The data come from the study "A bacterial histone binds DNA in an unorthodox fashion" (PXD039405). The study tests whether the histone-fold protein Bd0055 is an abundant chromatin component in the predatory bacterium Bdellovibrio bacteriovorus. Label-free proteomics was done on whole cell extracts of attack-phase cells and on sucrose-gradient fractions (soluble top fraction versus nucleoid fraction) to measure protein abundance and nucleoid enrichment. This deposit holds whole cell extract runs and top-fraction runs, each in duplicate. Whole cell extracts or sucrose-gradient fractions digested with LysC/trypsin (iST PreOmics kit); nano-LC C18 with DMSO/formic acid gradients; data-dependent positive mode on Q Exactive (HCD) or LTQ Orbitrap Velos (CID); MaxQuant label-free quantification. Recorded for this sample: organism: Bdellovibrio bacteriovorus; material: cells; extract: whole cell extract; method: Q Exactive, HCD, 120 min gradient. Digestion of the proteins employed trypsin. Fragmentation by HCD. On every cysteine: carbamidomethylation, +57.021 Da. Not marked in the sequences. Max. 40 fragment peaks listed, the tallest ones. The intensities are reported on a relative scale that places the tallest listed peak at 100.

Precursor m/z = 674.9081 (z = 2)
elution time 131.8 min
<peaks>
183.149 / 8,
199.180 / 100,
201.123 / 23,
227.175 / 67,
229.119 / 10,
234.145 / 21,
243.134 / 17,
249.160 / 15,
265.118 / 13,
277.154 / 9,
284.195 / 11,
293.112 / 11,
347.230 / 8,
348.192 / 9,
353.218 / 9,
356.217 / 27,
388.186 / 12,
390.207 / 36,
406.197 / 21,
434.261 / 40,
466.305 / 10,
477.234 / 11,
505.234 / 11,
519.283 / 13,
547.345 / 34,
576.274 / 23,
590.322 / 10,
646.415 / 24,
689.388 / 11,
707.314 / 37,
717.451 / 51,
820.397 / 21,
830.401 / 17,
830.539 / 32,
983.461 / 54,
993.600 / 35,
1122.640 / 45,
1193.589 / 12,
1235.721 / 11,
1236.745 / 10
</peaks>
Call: ILEYLAVLSISK (99%)
Elemental formula: C64H109N13O18
Precursor error: +0.2 ppm
Matched intensity: 70%
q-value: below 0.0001
Source protein: Lon protease (lon, A0A161PEK6)
Taxon: Bdellovibrio bacteriovorus
Neutral mass: 1347.802 Da
Labelled peaks:
<peaks>
183.149 / 8 unassigned,
199.180 / 100 a2+,
201.123 / 23 LS internal,
227.175 / 67 b2+,
229.119 / 10 unassigned,
234.145 / 21 y2+,
243.134 / 17 LE internal,
249.160 / 15 YL-CO internal,
265.118 / 13 EY-CO internal,
277.154 / 9 YL internal,
284.195 / 11 LAV internal,
293.112 / 11 EY internal,
347.230 / 8 y3+,
348.192 / 9 YLA internal,
353.218 / 9 unassigned,
356.217 / 27 b3+,
388.186 / 12 LEY-H2O internal,
390.207 / 36 unassigned,
406.197 / 21 LEY internal,
434.261 / 40 y4+,
466.305 / 10 unassigned,
477.234 / 11 EYLA internal,
505.234 / 11 unassigned,
519.283 / 13 b4+,
547.345 / 34 y5+,
576.274 / 23 unassigned,
590.322 / 10 unassigned,
646.415 / 24 y6+,
689.388 / 11 unassigned,
707.314 / 37 unassigned,
717.451 / 51 y7+,
820.397 / 21 unassigned,
830.401 / 17 unassigned,
830.539 / 32 y8+,
983.461 / 54 unassigned,
993.600 / 35 y9+,
1122.640 / 45 y10+,
1193.589 / 12 unassigned,
1235.721 / 11 y11+,
1236.745 / 10 unassigned
</peaks>
Apparently also in the isolation window: EVVGPSFNPIYIMADSGAR, charge 3, m/z 675.01; its peaks: b2+ 229.119, y4+ 390.207, y5+ 505.234, y6+ 576.274, y7+ 707.314, y8+ 820.397, b8+ 830.401, y9+ 983.461